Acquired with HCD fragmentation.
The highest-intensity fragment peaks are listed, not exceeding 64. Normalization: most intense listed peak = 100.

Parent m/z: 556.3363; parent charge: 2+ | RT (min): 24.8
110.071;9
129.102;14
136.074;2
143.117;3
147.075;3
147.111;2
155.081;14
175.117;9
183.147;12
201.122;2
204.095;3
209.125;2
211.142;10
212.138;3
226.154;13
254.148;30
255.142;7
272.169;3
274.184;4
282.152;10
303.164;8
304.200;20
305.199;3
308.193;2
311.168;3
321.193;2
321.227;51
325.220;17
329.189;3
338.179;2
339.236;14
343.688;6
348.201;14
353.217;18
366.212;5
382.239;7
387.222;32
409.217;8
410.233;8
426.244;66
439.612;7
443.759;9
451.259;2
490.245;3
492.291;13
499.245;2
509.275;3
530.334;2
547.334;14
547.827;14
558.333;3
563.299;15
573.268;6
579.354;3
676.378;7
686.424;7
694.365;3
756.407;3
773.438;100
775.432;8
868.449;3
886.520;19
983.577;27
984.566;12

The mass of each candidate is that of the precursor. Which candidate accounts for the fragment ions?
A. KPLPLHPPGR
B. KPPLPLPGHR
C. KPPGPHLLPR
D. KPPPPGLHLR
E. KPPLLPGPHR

The answer is KPLPLHPPGR, option A. Matched b and y ions by option: 15 for A, 7 for B, 7 for C, 6 for D and 9 for E.

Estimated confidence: 95%
Fragment matches:
imm(H)	110.071
int PG	155.081
y1	175.117
int PL-CO	183.147
b2-NH3	209.125
int PL	211.142
b2	226.154
y5++	282.152
int PLP	308.193
b3-H2O	321.227
y3	329.189
b3	339.236
int PLH	348.201
y7++	387.222
y4-NH3	409.217
y4	426.244
y8++	443.759
y9++	492.291
p-H2O++	547.334
p-NH3++	547.827
int PLPLH	558.333
y5	563.299
y6	676.378
b6	686.424
y7-NH3	756.407
y7	773.438
y8	886.520
y9	983.577